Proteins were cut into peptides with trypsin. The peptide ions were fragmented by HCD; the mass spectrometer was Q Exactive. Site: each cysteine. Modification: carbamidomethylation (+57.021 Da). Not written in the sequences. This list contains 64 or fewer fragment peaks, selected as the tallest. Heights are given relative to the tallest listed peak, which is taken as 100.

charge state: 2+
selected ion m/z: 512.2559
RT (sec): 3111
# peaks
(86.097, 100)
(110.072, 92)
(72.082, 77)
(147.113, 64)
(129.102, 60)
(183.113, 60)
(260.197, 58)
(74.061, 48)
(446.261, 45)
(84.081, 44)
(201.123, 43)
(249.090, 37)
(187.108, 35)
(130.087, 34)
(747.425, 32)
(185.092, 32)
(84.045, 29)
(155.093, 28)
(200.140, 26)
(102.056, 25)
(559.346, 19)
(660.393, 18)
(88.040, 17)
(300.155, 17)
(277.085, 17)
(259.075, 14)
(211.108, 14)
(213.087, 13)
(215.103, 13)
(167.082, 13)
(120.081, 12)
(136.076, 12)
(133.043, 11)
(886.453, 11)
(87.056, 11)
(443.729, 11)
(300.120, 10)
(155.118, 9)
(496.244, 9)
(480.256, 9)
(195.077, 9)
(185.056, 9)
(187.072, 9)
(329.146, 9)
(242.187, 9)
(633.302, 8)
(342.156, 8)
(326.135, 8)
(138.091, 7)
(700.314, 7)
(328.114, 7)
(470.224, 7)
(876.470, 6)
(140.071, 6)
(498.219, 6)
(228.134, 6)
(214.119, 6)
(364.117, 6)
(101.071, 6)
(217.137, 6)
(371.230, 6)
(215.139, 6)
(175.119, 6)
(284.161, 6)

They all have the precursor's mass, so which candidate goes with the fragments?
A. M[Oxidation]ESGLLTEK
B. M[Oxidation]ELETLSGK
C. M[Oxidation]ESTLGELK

Answer: C
Series b and y, matched ions: 6 for A, 4 for B and 9 for C.

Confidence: 99%
Interpreted peaks:
m/z 86.097: Imm-L/I
m/z 147.113: y1
m/z 129.102: y1-H2O
m/z 260.197: y2
m/z 74.061: Imm-T
m/z 446.261: y4
m/z 84.081: Imm-K-NH3
m/z 249.090: a2
m/z 130.087: y1-NH3
m/z 747.425: y7
m/z 84.045: Imm-E-H2O
m/z 102.056: Imm-E
m/z 559.346: y5
m/z 660.393: y6
m/z 300.155: int LGE
m/z 277.085: b2
m/z 259.075: b2-H2O
m/z 213.087: b2-CH4SO
m/z 300.120: b3-CH4SO
m/z 480.256: precursor-CH4SO++
m/z 242.187: y2-H2O
m/z 700.314: b7-CH4SO
m/z 876.470: y8
m/z 364.117: b3
m/z 371.230: y3-H2O